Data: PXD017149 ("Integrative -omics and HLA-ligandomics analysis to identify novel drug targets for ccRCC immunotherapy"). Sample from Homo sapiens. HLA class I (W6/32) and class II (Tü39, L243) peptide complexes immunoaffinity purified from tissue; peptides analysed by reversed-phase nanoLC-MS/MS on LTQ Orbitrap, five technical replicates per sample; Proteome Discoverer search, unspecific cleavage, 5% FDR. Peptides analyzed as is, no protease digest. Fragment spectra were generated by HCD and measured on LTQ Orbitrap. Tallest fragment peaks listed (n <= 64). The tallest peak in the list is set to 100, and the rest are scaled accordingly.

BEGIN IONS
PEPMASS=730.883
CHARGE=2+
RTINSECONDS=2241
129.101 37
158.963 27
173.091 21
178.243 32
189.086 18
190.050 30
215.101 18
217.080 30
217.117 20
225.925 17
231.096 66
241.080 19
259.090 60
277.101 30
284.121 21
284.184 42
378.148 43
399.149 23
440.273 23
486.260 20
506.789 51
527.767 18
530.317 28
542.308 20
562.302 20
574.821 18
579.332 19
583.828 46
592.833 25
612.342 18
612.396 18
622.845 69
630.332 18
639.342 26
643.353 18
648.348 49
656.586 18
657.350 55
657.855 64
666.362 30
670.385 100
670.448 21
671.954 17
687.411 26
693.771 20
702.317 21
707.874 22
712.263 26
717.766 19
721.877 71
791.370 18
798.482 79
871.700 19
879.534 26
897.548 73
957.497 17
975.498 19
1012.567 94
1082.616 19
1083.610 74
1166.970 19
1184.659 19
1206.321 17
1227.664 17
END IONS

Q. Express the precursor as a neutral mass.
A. Take the m/z, subtract 1.00728, multiply what remains by 2, and you get 1459.751 Da.

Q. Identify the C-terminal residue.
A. That is glutamate (E).

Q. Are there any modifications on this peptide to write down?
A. No modification to report.

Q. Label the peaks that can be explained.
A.
  277.101 y2 +EE
  378.148 y3 +T
  791.370 y7
  975.498 y9 +LA
  622.845 y11(2+) +IR
  217.080 b2 +SE
  486.260 b4 +IR
  670.385 b6 +LA
  798.482 b7 +K
  897.548 b8 +V
  1012.567 b9 +D
  506.789 b9(2+)
  1083.610 b10 +A
  542.308 b10(2+)
  1184.659 b11 +T
  592.833 b11(2+)
  657.350 b12(2+) +E
  259.090 y2-H2O
  957.497 y9-H2O
  1227.664 y11-NH3
  879.534 b8-H2O
  440.273 b8-H2O(2+)
  583.828 b11-H2O(2+)
  648.348 b12-H2O(2+)
  189.086 a2
  721.877 precursor-H2O(2+)
  173.091 int(AT)
  215.101 int(VD)
  231.096 int(TE)
  657.855 b12(2+) isotope

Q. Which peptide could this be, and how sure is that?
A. SEIRLAKVDATEE [0.99]

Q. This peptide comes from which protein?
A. Protein disulfide-isomerase (P4HB, P07237), residues 75 to 87.